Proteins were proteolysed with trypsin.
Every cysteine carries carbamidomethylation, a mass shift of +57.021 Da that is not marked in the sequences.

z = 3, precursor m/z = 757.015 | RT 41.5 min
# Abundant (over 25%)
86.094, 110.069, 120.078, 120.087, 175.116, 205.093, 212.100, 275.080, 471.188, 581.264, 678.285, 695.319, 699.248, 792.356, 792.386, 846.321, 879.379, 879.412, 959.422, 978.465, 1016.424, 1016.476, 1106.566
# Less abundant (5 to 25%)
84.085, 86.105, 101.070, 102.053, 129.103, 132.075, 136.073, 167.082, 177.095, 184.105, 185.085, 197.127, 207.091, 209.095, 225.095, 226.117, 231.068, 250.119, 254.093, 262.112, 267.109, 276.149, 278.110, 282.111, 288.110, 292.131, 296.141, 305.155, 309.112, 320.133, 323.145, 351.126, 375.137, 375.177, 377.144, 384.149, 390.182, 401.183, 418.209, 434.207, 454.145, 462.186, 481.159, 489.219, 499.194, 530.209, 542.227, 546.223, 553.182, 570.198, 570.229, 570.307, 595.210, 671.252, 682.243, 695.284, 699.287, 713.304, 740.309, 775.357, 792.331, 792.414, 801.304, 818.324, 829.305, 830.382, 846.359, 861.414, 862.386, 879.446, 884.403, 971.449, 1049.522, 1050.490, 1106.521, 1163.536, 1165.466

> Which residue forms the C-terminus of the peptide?
Arginine, i.e. R.

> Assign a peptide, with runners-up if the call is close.
1) NCSHAEFLGFGAVSPNYNER (prob. 99%)

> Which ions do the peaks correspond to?
y1 +R 175.12
y3 +NE 418.21
y4 +Y 581.26
y5 +N 695.32
y6 +P 792.36
y7 +S 879.41
y8 +V 978.47
y9 +A 1049.52
y10 +G 1106.52
b2 +NC 275.08
b5 +SHA 570.20
b6 +E 699.25
b7 +F 846.32
b8 +L 959.42
b9 +G 1016.42
b10 +F 1163.54
y3-NH3 401.18
y5-NH3 678.29
y6-NH3 775.36
y7-H2O 861.41
y7-NH3 862.39
b4-H2O 481.16
b5-NH3 553.18
b6-NH3 682.24
b7-NH3 829.31
b8-H2O²⁺ 471.19
a6 671.25
a7 818.32
int. PN-CO 184.11
int. GF 205.09
int. SH-H2O 207.09
int. PN 212.10
int. SH 225.10
int. NY-CO 250.12
int. NY 278.11
immonium L/I 86.09
immonium E 102.05
immonium H 110.07

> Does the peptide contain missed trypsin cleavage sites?
No missed cleavages.

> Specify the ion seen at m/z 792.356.
The ion y6 gives the peak at m/z 792.356; it corresponds to the last 6 residues (PNYNER), charge 1+.

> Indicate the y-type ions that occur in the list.
y1, y3, y4, y5, y6, y7, y8, y9 and y10.